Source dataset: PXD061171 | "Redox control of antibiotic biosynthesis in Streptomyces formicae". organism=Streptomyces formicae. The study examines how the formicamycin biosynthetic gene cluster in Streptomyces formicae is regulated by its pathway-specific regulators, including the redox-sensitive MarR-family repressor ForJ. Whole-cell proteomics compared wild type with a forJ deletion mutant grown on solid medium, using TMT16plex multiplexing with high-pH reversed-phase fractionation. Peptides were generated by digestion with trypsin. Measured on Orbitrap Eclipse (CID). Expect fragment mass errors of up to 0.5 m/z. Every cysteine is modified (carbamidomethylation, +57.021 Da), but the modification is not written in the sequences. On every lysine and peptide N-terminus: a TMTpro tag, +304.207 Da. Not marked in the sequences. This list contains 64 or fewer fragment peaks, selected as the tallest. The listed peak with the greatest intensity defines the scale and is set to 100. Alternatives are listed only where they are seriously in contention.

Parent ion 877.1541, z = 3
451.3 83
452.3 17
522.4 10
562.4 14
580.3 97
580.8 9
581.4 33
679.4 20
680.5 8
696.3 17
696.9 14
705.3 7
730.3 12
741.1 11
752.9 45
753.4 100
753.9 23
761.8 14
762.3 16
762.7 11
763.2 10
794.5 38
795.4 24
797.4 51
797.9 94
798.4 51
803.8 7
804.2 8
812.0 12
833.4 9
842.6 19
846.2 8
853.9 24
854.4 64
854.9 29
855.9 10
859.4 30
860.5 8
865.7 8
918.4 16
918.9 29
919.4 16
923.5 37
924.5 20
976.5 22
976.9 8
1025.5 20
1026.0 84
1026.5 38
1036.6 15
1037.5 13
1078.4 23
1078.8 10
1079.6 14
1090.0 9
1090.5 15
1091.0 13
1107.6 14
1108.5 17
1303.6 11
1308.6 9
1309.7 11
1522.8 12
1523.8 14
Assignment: LDLDAFVTETIALEDVEK [99%]
Mods: only the fixed ones
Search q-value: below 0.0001
Protein: Formaldehyde dehydrogenase MscR, NAD/mycothiol-dependent / S-nitrosomycothiol reductase MscR (KY5_7790, A0A291QMM6)
Taxon: Streptomyces formicae
Fragment ions: 451.3 -> y(1), 452.3 -> y(1) isotope, 562.4 -> y(2)-H2O, 580.3 -> y(2), 679.4 -> y(3), 680.5 -> y(3) isotope, 696.3 -> b(10)-H2O++, 705.3 -> b(10)++, 752.9 -> b(11)-H2O++, 761.8 -> b(11)++, 794.5 -> y(4), 795.4 -> y(4) isotope, 797.9 -> b(12)++, 854.4 -> b(13)++, 918.4 -> b(14)++, 923.5 -> y(5), 924.5 -> y(5) isotope, 976.5 -> b(15)++, 1026.0 -> b(16)++, 1036.6 -> y(6), 1090.0 -> b(17)++, 1107.6 -> y(7), 1308.6 -> b(9), 1522.8 -> b(11), 1523.8 -> b(11) isotope